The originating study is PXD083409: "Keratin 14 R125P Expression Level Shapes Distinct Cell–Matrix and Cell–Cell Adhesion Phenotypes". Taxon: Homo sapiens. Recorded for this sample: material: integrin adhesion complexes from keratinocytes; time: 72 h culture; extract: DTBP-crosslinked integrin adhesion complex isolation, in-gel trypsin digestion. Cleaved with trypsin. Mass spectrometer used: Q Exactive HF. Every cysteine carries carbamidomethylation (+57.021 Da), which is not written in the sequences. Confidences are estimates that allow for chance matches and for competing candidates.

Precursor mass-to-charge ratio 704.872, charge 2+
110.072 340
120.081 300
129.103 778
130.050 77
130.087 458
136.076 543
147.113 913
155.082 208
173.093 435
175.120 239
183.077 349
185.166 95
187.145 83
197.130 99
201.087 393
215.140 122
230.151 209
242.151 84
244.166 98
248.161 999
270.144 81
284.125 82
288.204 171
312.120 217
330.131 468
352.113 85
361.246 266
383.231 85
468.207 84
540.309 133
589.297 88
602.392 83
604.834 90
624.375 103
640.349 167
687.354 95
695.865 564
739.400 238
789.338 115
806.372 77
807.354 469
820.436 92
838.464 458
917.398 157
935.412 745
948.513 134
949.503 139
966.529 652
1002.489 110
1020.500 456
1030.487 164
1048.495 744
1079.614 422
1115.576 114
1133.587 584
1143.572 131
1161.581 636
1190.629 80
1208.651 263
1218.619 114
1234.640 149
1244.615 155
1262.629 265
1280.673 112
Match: EAELQVDQILTK and a sodium ion in place of a proton (+21.982 Da), position not fixed by the fragments
Confidence in the match: good, 90%
Protein: Laminin subunit alpha-3 (LAMA3, Q16787) | Location: 2468-2479 | Species: Homo sapiens | Precursor neutral mass: 1407.729 Da
Labelled peaks: 129.103: y1-H2O, 130.087: y1-NH3, 147.113: y1, 173.093: a2, 183.077: b2-H2O, 187.145: int(LT-CO), 197.130: int(LT-H2O), 201.087: b2, 215.140: int(LT), 230.151: y2-H2O, 242.151: int(LQ), 248.161: y2, 312.120: b3-H2O, 330.131: b3, 361.246: y3, 540.309: y9++, 602.392: y5, 604.834: y10++, 640.349: y11++, 695.865: precursor-H2O++, 739.400: y6, 789.338: b7-H2O, 807.354: b7, 838.464: y7, 917.398: b8-H2O, 935.412: b8, 948.513: y8-H2O, 949.503: y8-NH3, 966.529: y8, 1020.500: a9, 1030.487: b9-H2O, 1048.495: b9, 1079.614: y9, 1133.587: a10, 1143.572: b10-H2O, 1161.581: b10, 1208.651: y10, 1234.640: a11, 1244.615: b11-H2O, 1262.629: b11